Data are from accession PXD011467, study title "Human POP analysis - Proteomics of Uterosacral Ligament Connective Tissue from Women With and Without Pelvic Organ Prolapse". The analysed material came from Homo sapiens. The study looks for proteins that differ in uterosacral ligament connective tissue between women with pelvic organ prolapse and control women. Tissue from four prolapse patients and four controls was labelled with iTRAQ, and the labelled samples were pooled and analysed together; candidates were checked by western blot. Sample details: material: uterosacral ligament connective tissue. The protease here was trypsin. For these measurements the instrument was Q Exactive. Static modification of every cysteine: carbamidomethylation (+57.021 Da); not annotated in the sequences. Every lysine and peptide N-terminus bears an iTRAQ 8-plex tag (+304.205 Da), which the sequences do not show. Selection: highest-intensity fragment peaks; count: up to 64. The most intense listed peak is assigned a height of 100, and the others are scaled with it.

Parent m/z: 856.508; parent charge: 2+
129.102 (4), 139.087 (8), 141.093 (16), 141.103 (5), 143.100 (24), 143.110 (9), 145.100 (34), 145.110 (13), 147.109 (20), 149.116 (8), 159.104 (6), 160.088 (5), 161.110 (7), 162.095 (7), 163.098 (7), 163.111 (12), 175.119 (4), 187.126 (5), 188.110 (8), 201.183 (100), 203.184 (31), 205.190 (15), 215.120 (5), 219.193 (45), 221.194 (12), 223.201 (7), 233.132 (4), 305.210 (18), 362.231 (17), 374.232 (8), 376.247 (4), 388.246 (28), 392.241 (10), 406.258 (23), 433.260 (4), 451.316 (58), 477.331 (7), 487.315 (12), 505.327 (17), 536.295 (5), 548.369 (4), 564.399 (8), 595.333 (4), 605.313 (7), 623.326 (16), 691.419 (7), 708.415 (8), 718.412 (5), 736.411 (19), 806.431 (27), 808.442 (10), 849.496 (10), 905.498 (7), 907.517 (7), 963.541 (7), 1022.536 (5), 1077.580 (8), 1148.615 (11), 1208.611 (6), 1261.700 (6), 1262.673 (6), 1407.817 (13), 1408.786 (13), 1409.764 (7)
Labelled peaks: tag ion 305.21, b1 392.24, y1 451.32, b3 536.30, y2 564.40, a4 595.33, b4-H2O 605.31, b4 623.33, a5 708.42, b5 736.41, b6 849.50, b7 963.54, b8 1077.58, b9 1148.62, b10 1261.70
Assignment: SSGSLLNNAIK
Estimated confidence: high, 99%
Modifications: only the fixed ones
Calculated mass: 1711.0090 Da
Explained intensity: 23%
Bond coverage: 9 of 10
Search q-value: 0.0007
Neutral mass: 1711.001 Da